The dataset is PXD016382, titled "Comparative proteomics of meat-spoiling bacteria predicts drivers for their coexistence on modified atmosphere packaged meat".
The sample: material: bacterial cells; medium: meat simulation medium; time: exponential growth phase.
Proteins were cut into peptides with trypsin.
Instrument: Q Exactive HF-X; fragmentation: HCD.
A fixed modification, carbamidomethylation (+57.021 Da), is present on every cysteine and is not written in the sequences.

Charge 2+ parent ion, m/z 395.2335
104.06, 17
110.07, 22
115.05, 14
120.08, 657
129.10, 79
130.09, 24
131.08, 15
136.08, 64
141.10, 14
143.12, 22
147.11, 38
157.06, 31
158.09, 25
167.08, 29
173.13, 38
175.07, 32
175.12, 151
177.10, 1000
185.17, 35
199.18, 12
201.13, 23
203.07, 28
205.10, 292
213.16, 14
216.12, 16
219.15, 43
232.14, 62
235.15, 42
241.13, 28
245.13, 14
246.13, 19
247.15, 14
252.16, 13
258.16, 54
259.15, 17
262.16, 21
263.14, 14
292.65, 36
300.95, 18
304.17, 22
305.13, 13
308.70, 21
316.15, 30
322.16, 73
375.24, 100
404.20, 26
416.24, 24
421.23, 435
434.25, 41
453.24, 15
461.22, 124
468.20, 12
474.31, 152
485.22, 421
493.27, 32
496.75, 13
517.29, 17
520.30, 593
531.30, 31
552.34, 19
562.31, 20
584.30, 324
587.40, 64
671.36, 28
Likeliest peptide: SDIVISR
Certainty: probable, 90%
Calculated mass: 788.4392 Da
Explained intensity: 11%
Backbone bonds with an ion: 5 of 6
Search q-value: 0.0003
Organism: Brochothrix thermosphacta
Observed mass: 788.452 Da
Order not fixed by the main ion series: S1-D2
Peak assignments: y1-NH3 (158.09), a2 (175.07), y1 (175.12), b2 (203.07), y2-NH3 (245.13), y2 (262.16), b3 (316.15), y3 (375.24), y4 (474.31), y5 (587.40)